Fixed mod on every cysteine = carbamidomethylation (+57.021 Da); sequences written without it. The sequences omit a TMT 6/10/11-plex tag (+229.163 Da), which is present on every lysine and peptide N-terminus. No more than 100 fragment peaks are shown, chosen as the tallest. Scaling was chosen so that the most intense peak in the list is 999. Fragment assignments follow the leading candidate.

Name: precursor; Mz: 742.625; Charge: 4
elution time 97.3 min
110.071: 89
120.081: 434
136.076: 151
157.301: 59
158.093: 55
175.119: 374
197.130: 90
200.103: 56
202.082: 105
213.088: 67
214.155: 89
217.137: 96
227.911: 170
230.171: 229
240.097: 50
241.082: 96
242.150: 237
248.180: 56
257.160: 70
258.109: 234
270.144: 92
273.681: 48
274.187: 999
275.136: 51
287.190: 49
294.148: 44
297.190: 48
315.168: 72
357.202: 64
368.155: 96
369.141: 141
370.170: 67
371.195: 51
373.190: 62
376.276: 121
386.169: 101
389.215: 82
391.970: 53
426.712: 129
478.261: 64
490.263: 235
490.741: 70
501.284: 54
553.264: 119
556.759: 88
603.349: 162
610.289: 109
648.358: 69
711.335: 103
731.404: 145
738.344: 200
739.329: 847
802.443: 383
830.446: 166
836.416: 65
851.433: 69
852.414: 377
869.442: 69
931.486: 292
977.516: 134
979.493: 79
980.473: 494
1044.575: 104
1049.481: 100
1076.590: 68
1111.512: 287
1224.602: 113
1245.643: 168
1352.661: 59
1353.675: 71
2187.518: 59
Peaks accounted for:
- 175.119: y1
- 274.187: y2
- 389.215: y3
- 490.263: y4
- 603.349: y5
- 731.404: y6
- 802.443: y7
- 931.486: y8
- 1044.575: y9
- 1245.643: y11
- 553.264: b2
- 610.289: b3
- 739.329: b4
- 852.414: b5
- 980.473: b6
- 1111.512: b7
- 1224.602: b8
- 1352.661: b9
- 158.093: y1-NH3
- 257.160: y2-NH3
- 357.202: y6-H2O 2+
- 711.335: a4
- 200.103: int AQ
- 202.082: int SN
- 214.155: int LQ-CO
- 240.097: int QE-H2O
- 242.150: int LQ
- 258.109: int QE
- 315.168: int ISN
- 368.155: int QEQ-H2O
- 371.195: int Q[Deamidated]LQ
- 373.190: int LQM
- 386.169: int QEQ
- 136.076: immonium Y
- 230.171: tag ion
- 1353.675: b9 13C
Call: YCGQ[Deamidated]LQMIQEQISNLEAQITDVR (confidence 99%)
Chemical formula: C123[13C]4H208N33[15N]O43S2 | Matched intensity: 68% | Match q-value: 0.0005 | Protein match: Keratin, type I cytoskeletal 9 (KRT9, P35527) | Location: 405-427 | Species: Homo sapiens | Residues the ladder does not order: Y1-C2, E10-I12, S13-N14

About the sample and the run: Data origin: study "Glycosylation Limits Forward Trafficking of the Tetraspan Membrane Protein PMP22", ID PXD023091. This sample is of Homo sapiens origin. Conditions of this sample: strain: HEK293; material: cell lysate; treatment: anti-myc co-immunoprecipitation (PMP22 bait); extract: anti-myc immunoprecipitate; method: TMT 6-plex, MudPIT LC-MS/MS. Peptides were generated by digestion with trypsin. Fragmentation | HCD.